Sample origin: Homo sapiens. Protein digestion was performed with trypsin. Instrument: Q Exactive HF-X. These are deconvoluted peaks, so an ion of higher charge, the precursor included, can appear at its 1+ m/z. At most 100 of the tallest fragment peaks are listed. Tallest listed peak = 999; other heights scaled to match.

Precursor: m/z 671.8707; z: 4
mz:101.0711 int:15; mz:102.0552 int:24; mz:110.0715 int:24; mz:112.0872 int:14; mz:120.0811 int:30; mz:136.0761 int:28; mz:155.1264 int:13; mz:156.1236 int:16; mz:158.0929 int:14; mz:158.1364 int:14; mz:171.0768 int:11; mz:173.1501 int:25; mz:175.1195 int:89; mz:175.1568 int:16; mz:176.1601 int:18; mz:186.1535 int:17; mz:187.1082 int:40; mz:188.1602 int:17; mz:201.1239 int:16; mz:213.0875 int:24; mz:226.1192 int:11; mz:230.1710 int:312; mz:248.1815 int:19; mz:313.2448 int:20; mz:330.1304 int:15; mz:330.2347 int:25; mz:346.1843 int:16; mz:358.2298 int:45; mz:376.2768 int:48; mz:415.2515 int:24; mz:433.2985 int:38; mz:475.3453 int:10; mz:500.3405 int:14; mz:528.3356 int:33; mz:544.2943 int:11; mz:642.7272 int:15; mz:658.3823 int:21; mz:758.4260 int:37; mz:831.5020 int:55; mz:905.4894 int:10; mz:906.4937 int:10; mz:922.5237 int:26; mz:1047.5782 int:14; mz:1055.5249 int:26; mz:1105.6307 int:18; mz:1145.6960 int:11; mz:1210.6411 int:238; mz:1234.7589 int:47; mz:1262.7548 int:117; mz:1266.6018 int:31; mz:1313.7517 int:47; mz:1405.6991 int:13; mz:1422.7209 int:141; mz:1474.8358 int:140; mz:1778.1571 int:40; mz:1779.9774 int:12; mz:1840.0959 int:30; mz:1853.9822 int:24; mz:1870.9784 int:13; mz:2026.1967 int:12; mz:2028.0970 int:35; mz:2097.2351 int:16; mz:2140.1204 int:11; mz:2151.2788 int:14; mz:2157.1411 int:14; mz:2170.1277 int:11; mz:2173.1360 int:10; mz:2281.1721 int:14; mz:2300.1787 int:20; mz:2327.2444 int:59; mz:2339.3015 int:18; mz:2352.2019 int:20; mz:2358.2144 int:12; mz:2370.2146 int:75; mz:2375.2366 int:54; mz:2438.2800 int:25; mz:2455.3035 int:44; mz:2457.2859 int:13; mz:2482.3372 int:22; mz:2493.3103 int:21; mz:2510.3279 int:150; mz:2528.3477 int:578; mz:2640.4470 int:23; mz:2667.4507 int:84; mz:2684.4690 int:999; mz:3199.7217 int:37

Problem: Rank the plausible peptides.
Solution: [+229.1629]-QGLETFK[+229.1629]PDYSEQK[+229.1629]GNR (confidence 99%)

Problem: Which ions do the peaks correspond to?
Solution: 101.0711 [immonium Q]; 102.0552 [immonium E]; 112.0872 [immonium R-NH3]; 120.0811 [immonium F]; 136.0761 [immonium Y]; 158.0929 [y1-NH3+]; 175.1195 [y1+]; 230.1710 [intact tag]; 330.2347 [a1+]; 346.1843 [y3+]; 358.2298 [b1+]; 415.2515 [b2+]; 500.3405 [a3+]; 528.3356 [b3+]; 758.4260 [b5+]; 831.5020 [y5+]; 905.4894 [b6+]; 906.4937 [b6+ isotope]; 1047.5782 [y7+]; 1210.6411 [y8+]; 1234.7589 [a7+]; 1262.7548 [b7+]; 1405.6991 [y10-NH3+]; 1422.7209 [y10+]; 1474.8358 [b9+]; 1779.9774 [y11+]; 1853.9822 [b12+]; 2028.0970 [y13+]; 2140.1204 [y14-NH3+]; 2157.1411 [y14+]; 2327.2444 [y16+]; 2339.3015 [b14+]; 2493.3103 [b16-NH3+]; 2684.4690 [precursor+]

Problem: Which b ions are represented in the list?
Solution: b1, b2, b3, b5, b6, b7, b9, b12 and b14.

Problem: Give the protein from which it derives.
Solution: FMR1-interacting protein NUFIP2 (NUFIP2, Q7Z417), residues 256 to 272.

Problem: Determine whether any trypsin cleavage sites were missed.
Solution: 1, C-terminal to K14.

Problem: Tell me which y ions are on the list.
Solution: y1, y3, y5, y7, y8, y10, y11, y13, y14 and y16.